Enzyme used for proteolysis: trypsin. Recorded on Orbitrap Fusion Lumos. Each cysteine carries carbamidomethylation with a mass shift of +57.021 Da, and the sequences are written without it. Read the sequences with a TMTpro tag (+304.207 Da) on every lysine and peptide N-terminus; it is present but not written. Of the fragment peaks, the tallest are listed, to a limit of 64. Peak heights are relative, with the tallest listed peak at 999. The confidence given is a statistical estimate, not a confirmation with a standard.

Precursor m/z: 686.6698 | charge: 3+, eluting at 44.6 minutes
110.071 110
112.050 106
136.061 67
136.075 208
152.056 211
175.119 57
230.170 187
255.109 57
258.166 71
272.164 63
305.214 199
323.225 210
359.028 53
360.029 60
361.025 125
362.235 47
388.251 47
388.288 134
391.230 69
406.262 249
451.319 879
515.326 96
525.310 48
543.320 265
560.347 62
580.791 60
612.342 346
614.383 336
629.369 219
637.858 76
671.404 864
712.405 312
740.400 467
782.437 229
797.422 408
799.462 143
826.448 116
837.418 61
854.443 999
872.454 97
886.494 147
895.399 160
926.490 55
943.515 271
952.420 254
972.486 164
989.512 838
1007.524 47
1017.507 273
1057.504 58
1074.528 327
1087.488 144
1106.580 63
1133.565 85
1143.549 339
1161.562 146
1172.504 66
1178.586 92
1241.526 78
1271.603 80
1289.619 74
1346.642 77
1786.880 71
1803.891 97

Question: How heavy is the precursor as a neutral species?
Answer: 2056.988 Da [(m/z − 1.00728) × 3].

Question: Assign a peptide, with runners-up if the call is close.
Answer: THS(ph)QGGYGSQGYK
Estimated probability: 0.99
Alternative assignments: none in contention

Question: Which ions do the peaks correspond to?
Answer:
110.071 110 immonium H
112.050 106 ?
136.061 67 ?
136.075 208 immonium Y
152.056 211 ?
175.119 57 ?
230.170 187 ?
255.109 57 ?
258.166 71 ?
272.164 63 b(2)++
305.214 199 whole tag
323.225 210 ?
359.028 53 ?
360.029 60 ?
361.025 125 ?
362.235 47 ?
388.251 47 ?
388.288 134 ?
391.230 69 ?
406.262 249 b(1)
451.319 879 y(1)
515.326 96 a(2)
525.310 48 b(2)-H2O
543.320 265 b(2)
560.347 62 ?
580.791 60 ?
612.342 346 b(3)-H3PO4
614.383 336 y(2)
629.369 219 ?
637.858 76 ?
671.404 864 y(3)
712.405 312 ?
740.400 467 b(4)-H3PO4
782.437 229 y(4)-NH3
797.422 408 b(5)-H3PO4
799.462 143 y(4)
826.448 116 ?
837.418 61 ?
854.443 999 b(6)-H3PO4
872.454 97 ?
886.494 147 y(5)
895.399 160 b(5)
926.490 55 y(6)-NH3
943.515 271 y(6)
952.420 254 b(6)
972.486 164 ?
989.512 838 ?
1007.524 47 ?
1017.507 273 b(7)-H3PO4
1057.504 58 ?
1074.528 327 b(8)-H3PO4
1087.488 144 ?
1106.580 63 y(7)
1133.565 85 ?
1143.549 339 ?
1161.562 146 b(9)-H3PO4
1172.504 66 b(8)
1178.586 92 ?
1241.526 78 b(9)-H2O
1271.603 80 ?
1289.619 74 b(10)-H3PO4
1346.642 77 b(11)-H3PO4
1786.880 71 ?
1803.891 97 ?

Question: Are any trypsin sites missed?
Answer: None were missed.

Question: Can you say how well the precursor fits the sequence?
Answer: m/z (calc) = 686.6694; error = +0.5 ppm.

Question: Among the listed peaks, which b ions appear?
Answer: b1, b2, b5, b6 and b8.

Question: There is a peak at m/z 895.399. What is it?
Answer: m/z 895.399 is b(5): the first 5 residues (THSQG), charge 1+.